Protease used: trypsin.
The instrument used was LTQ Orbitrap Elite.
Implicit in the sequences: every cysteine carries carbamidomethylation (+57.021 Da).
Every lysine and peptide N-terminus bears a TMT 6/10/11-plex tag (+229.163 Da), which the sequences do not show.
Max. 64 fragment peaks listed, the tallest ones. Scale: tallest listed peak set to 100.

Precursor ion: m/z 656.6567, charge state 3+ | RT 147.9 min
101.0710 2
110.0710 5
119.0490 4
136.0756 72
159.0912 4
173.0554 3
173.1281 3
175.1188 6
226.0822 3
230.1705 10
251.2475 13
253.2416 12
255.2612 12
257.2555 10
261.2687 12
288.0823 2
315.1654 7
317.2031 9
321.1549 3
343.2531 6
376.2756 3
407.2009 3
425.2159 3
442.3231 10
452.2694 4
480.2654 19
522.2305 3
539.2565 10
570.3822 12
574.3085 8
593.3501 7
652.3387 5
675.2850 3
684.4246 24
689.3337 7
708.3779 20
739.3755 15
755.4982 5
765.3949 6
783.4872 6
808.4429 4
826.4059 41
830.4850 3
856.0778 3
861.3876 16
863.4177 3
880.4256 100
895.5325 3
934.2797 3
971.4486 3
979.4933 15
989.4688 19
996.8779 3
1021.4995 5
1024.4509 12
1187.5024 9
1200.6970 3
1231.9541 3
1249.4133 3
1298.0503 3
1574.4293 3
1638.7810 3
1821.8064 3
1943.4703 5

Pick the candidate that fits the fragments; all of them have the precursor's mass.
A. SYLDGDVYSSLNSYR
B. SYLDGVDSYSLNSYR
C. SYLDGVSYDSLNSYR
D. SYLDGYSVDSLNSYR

It is A, SYLDGDVYSSLNSYR. Ion matches (b and y): 14 for A, 12 for B, 10 for C and 10 for D.

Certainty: 99%
Ions assigned:
* 175.12 = y1
* 425.22 = y3
* 539.26 = y4
* 652.34 = y5
* 739.38 = y6
* 826.41 = y7
* 989.47 = y8
* 317.20 = b1
* 480.27 = b2
* 593.35 = b3
* 708.38 = b4
* 765.39 = b5
* 880.43 = b6
* 979.49 = b7
* 321.15 = y2-NH3
* 407.20 = y3-H2O
* 522.23 = y4-NH3
* 452.27 = a2
* 173.06 = internal DG
* 288.08 = internal DGD
* 315.17 = internal SLN
* 136.08 = immonium Y
* 230.17 = whole tag
Likely interfering peptide: IVQNVYYGDDWNVR (3+), giving b2 442.32, b3 570.38, y4 574.31, b4 684.42, y5 689.33, b5 783.49, y7 861.39, y8 1024.45